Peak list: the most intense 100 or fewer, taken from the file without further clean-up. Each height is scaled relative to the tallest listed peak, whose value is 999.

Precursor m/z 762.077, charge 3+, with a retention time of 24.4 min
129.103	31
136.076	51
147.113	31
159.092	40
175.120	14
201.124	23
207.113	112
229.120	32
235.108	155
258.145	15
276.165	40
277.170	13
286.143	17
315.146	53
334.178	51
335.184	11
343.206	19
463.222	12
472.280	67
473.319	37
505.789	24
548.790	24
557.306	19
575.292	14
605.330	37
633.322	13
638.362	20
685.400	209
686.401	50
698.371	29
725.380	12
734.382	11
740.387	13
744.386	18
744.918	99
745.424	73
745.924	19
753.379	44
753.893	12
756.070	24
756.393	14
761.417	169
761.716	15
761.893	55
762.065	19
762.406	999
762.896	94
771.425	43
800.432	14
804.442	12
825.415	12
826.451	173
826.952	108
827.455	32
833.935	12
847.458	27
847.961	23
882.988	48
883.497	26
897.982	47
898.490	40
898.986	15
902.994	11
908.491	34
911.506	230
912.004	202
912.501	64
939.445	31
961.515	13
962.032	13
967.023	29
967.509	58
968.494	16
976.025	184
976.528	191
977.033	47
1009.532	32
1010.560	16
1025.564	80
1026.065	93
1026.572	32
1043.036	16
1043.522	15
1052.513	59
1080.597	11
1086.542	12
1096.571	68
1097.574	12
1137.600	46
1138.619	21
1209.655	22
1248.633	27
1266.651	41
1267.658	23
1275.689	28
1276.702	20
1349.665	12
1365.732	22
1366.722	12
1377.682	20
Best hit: AYVEGLYGRPPAPIDPDVARK (0.99)
PTMs: none; Monoisotopic mass: 2283.2012 Da; Matched intensity: 53%; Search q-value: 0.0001; Observed mass: 2283.209 Da; Order taken from the database: A1-Y2, G8-R9, P10-A12, P13-I14, P16-D17, V18-R20
Assignments: 911.506 [y17++], 685.400 [y6], 912.004 [y17++ 13C], 976.528 [y18++ 13C], 976.025 [y18++], 826.451 [y15++], 235.108 [b2], 207.113 [a2], 826.952 [y15++ 13C], 744.918 [y14++], 1026.065 [y19++ 13C], 1025.564 [y19++], 745.424 [y14++ 13C], 912.501 [y17++ 13C2], 967.509 [y18-NH3++], 334.178 [b3], 136.076 [immonium Y], 686.401 [y6 13C], 882.988 [y16++], 977.033 [y18++ 13C2], 605.330 [a6], 473.319 [y4], 1009.532 [b9], 229.120 [int(VE)], 1026.572 [y19++ 13C2], 827.455 [y15++ 13C2], 129.103 [y1-H2O], 147.113 [y1], 967.023 [y18-H2O++], 1275.689 [y12], 883.497 [y16++ 13C], 505.789 [y9++], 756.070 [p-H2O+++], 201.124 [int(VE-CO)], 638.362 [y12++], 1276.702 [y12 13C], 343.206 [y6++], 745.924 [y14++ 13C2], 286.143 [int(VEG)], 1010.560 [y9], 800.432 [y7], 756.393 [p-NH3+++], 633.322 [b6], 463.222 [b4], 902.994 [y17-NH3++], 734.382 [b14-NH3++], 335.184 [b3 13C]
Another precursor seems to contribute: GAWLSTHGELPVEK (2+, m/z 762.40): 315.146 [b3], 472.280 [y4], 771.425 [y7], 908.491 [y8], 1052.513 [b10], 1096.571 [y10], 1209.655 [y11], 1248.633 [b12], 1377.682 [b13]

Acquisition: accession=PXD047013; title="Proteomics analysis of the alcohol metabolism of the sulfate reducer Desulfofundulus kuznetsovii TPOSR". The specimen is from Desulfofundulus sp. TPOSR. Enzymatic digestion was performed using trypsin. The fragmentation method was HCD, and the measurements were made on Orbitrap Exploris 480.